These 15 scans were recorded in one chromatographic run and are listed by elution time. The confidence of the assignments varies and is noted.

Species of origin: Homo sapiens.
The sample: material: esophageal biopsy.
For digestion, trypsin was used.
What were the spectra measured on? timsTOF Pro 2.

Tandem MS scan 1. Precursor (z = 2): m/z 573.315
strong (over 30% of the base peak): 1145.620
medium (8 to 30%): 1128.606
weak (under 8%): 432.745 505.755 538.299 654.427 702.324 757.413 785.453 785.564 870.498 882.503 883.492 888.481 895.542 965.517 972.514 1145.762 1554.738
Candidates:
1. KELSEDIRR | 90%
Monoisotopic mass: 1144.6200 Da; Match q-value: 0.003; From protein: Envoplakin (EVPL, Q92817); Position in protein: 888-896; Order taken from the database: K1-E2, L3-D6, I7-R9
Assigned peaks: 1145.620 = parent, 888.481 = y7, 702.324 = b6

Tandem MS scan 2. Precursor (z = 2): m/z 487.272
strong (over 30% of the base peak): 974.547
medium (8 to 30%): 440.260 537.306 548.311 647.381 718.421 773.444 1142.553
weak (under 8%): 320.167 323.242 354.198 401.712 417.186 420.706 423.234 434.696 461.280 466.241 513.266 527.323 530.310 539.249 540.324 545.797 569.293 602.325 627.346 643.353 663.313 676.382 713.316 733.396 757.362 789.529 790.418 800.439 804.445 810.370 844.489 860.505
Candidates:
1. (+42.01)-AAAAVSSAKR | 99%
Monoisotopic mass: 972.5352 Da; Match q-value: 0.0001; From protein: 5-formyltetrahydrofolate cyclo-ligase (MTHFS, P49914); Position in protein: 2-11; Order taken from the database: S7-R10
Assigned peaks: 718.421 = y7, 548.311 = y5, 647.381 = y6, 860.505 = y9, 513.266 = b6, 530.310 = y5-H2O, 461.280 = y4

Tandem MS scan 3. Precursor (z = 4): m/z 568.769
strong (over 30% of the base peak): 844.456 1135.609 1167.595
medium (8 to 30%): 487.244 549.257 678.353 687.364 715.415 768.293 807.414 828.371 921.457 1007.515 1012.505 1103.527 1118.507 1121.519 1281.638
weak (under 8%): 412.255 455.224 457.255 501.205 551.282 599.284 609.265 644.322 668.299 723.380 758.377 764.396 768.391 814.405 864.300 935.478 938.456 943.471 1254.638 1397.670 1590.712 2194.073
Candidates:
1. KNDKEAAGEGPALYEDPPDQK | 90%
Monoisotopic mass: 2271.0655 Da; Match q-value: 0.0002; From protein: DNA repair nuclease/redox regulator APEX1 (APEX1, P27695); Position in protein: 32-52; Order taken from the database: K1-G8, E9-P11, A12-L13, E15-P17, P18-K21
Assigned peaks: 487.244 = y4, 828.371 = y7, 549.257 = b11++, 1281.638 = b13, 814.405 = b8

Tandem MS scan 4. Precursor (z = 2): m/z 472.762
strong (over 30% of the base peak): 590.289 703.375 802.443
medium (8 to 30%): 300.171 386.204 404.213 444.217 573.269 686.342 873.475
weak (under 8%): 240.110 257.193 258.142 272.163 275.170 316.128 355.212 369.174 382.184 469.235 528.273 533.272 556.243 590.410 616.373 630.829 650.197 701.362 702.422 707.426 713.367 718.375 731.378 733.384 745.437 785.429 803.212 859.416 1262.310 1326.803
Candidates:
1. AAVLWEQK | 99%
Monoisotopic mass: 943.5127 Da; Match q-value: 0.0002; From protein: All-trans-retinol dehydrogenase [NAD(+)] ADH7 (ADH7, P40394); Position in protein: 24-31; Order taken from the database: Q7-K8
Assigned peaks: 703.375 = y5, 590.289 = y4, 802.443 = y6, 873.475 = y7, 386.204 = y3-H2O, 404.213 = y3, 573.269 = y4-NH3, 686.342 = y5-NH3, 300.171 = LW internal, 258.142 = y2-NH3, 275.170 = y2, 316.128 = WE internal

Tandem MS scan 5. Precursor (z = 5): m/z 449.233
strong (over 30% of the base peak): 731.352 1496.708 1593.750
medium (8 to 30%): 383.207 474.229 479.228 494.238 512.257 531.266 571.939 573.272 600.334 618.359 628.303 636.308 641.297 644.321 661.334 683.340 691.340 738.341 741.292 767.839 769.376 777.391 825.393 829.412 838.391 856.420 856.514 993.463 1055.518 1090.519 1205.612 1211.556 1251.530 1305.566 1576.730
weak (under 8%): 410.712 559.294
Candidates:
1. SIVVIHPDTGRELSPEEAHR | 90%
Monoisotopic mass: 2241.1502 Da; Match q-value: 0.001; From protein: Periplakin (PPL, O60437); Position in protein: 1657-1676; Order taken from the database: S1-H6, T9-L13, H19-R20
Assigned peaks: 1593.750 = y14, 1496.708 = y13, 512.257 = y4, 1576.730 = y14-NH3, 738.341 = y6, 644.321 = b18+++, 691.340 = y12++, 641.297 = y5, 383.207 = y3, 825.393 = y7, 1205.612 = y10-H2O, 494.238 = y4-H2O

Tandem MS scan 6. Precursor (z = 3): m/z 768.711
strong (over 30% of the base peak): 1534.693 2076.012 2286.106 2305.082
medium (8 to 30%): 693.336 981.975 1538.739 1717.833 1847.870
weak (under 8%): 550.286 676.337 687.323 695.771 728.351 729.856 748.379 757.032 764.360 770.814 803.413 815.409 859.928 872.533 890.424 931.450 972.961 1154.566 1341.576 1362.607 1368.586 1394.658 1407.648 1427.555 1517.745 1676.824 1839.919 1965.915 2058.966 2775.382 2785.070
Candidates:
1. EVLDEDTDEEKETLKNQLR | 90%
Monoisotopic mass: 2303.1129 Da; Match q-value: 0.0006; From protein: Rab GTPase-activating protein 1 (RABGAP1, Q9Y3P9); Position in protein: 990-1008; Order taken from the database: E1-V2, D6-E12, T13-R19
Assigned peaks: 2076.012 = y17, 981.975 = y16++, 1847.870 = y15, 2058.966 = y17-NH3, 859.928 = y14++, 872.533 = y7, 972.961 = y16-H2O++

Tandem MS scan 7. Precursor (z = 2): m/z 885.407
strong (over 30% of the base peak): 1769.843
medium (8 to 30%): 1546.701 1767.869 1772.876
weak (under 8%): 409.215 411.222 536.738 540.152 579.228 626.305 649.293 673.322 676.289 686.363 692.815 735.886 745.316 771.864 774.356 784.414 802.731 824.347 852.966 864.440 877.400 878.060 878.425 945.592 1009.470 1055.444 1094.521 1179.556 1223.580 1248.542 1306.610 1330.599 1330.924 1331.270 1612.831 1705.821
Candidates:
1. SAQIM(+15.99)ESQYGHLFDK | 90%
Monoisotopic mass: 1768.8090 Da; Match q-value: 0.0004; From protein: MAGUK p55 subfamily member 7 (MPP7, Q5T2T1); Position in protein: 527-541; Order taken from the database: S1-M5, S7-H11, F13-K15
Assigned peaks: 1223.580 = y10, 676.289 = b6, 745.316 = b7-H2O, 1248.542 = b11, 1094.521 = y9, 1306.610 = y11-CH4SO, 409.215 = y3

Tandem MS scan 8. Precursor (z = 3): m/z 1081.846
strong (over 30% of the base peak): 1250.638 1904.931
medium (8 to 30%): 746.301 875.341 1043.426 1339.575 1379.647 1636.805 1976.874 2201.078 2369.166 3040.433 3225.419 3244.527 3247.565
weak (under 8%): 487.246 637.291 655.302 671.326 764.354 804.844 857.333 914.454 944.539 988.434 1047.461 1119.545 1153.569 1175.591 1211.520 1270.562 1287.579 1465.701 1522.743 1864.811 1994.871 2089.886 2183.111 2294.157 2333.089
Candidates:
1. AEEPM(+15.99)ATEPAPAGAPGDLGSQPPAAKDPSPSVQG | 90%
Monoisotopic mass: 3242.5038 Da; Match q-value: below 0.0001; From protein: Clustered mitochondria protein homolog (CLUH, O75153); Position in protein: 1276-1309; Order taken from the database: A1-T7, P9-A10, P11-A12, G13-A14, P15-L18, S20-Q21, P23-A25, K26-D27, P28-S29, P30-V32, Q33-G34
Assigned peaks: 1250.638 = y13, 1904.931 = y20, 875.341 = b8, 2201.078 = y24, 2369.166 = y26, 1339.575 = b14, 3040.433 = b32, 1043.426 = b10, 746.301 = b7, 671.326 = y7, 1153.569 = y12, 1211.520 = b12, 914.454 = y9, 487.246 = y5, 857.333 = b8-H2O, 1522.743 = y16, 1465.701 = y15

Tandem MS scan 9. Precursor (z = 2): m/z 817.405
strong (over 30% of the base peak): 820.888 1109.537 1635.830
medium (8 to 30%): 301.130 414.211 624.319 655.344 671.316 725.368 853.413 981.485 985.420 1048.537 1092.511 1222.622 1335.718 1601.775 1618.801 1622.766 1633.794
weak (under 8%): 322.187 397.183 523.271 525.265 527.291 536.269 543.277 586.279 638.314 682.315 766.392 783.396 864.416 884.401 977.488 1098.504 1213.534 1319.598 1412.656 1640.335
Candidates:
1. GQATDIAIQAEEIM(+15.99)K | 90%
Monoisotopic mass: 1632.8029 Da; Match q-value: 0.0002; From protein: ATP-dependent Clp protease proteolytic subunit, mitochondrial (CLPP, Q16740); Position in protein: 186-200; Order taken from the database: G1-I6, Q9-E11, E12-K15
Assigned peaks: 1048.537 = y9, 1633.794 = parent, 864.416 = y7, 536.269 = y4, 977.488 = y8, 586.279 = b6

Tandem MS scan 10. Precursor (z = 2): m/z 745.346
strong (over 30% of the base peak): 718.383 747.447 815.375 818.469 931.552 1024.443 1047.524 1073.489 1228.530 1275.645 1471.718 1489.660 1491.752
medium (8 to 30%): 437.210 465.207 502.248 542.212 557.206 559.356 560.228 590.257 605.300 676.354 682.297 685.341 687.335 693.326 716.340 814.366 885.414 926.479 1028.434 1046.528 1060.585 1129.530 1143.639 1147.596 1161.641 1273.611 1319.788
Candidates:
1. DTSISTAYM(+15.99)ELSR | 90%
Monoisotopic mass: 1488.6766 Da; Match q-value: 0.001; From protein: Immunoglobulin heavy variable 1-2 (IGHV1-2, P23083); Position in protein: 92-104; Order taken from the database: D1-T2, S3-I4, S5-T6, Y8-L11, S12-R13
Assigned peaks: 1073.489 = y9, 1228.530 = b11, 885.414 = y7, 1273.611 = y11, 814.366 = y6
Probably co-isolated: SQNTELASTASLLR [z=2] - 559.356 = y5, 560.228 = b5, 818.469 = y8, 931.552 = y9, 1161.641 = y11

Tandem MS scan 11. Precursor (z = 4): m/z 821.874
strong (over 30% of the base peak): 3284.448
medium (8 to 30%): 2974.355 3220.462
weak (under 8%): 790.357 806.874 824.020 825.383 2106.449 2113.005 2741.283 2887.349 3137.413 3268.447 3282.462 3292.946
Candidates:
1. M(+15.99)YSFDDVLEEGKRPPTM(+15.99)TVSEASYQSER | 60%
Assigned peaks: 2974.355 = y26, 2887.349 = y25, 3137.413 = y27

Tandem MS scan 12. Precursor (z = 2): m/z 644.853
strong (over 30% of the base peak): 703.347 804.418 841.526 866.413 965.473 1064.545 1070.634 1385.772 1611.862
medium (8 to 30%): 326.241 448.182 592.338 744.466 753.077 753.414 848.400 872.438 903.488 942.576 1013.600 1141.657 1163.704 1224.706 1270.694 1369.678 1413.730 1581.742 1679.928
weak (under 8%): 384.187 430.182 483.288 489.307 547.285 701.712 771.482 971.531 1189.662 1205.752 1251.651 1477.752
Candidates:
1. M(+15.99)AGATPVFIPLR | 99%
Monoisotopic mass: 1287.7009 Da; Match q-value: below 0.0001; From protein: Kynurenine--oxoglutarate transaminase 3 (KYAT3, Q6YP21); Position in protein: 168-179; Order taken from the database: V7-R12
Assigned peaks: 841.526 = y7, 1070.634 = y10, 942.576 = y8, 448.182 = b5, 1141.657 = y11, 744.466 = y6, 1013.600 = y9, 384.187 = b5-CH4SO, 430.182 = b5-H2O

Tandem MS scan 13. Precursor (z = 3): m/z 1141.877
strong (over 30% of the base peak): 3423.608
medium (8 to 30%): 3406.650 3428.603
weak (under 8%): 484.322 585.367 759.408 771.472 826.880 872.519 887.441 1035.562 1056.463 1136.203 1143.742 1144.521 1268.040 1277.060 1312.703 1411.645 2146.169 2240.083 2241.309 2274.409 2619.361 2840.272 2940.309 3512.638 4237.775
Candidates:
1. GKNQAFIEM(+15.99)NTEEAANTM(+15.99)VNYYTSVTPVLR | 60%
Assigned peaks: 3423.608 = parent, 1056.463 = b19++, 585.367 = y5, 1136.203 = parent-NH3+++, 1312.703 = y11, 484.322 = y4, 887.441 = y15++, 2940.309 = b26, 1411.645 = b25-NH3++, 759.408 = b7, 771.472 = y7, 872.519 = y8, 1268.040 = b22-NH3++

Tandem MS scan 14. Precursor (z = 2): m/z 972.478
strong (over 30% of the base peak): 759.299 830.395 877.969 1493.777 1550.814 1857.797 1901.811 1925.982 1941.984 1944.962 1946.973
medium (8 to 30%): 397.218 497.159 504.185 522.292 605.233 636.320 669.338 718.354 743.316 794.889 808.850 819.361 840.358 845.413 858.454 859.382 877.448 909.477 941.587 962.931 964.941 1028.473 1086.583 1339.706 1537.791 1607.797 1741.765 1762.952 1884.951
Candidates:
1. (+42.01)-M(+15.99)FGGPGPGVLGAQGM(+15.99)AGPLR | 90%
Monoisotopic mass: 1942.9393 Da; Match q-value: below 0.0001; From protein: Protein FAM83C (FAM83C, Q9BQN1); Position in protein: 1-20; Order taken from the database: P5-G6, P7-G8, L10-G11, Q13-R20
Assigned peaks: 1493.777 = y16, 877.969 = y19++, 1550.814 = y17, 759.299 = b8, 1086.583 = y11, 1339.706 = y14, 845.413 = y8, 605.233 = b6, 1607.797 = y18, 840.358 = b9-H2O, 1028.473 = b11, 909.477 = y10-CH4SO

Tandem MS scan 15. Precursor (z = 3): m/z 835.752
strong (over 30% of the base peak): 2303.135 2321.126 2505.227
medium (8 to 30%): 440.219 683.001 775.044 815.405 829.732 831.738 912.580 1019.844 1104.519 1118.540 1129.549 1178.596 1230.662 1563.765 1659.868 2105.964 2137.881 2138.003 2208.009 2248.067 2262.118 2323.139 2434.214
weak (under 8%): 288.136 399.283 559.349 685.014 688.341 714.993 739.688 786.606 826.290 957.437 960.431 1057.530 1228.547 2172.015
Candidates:
1. AILTM(+15.99)DEQEDLPKDM(+15.99)LEQLLK | 55%
Assigned peaks: 2505.227 = parent, 2321.126 = y19, 2303.135 = y19-H2O, 2434.214 = y20, 1230.662 = y10, 1104.519 = y18++, 2208.009 = y18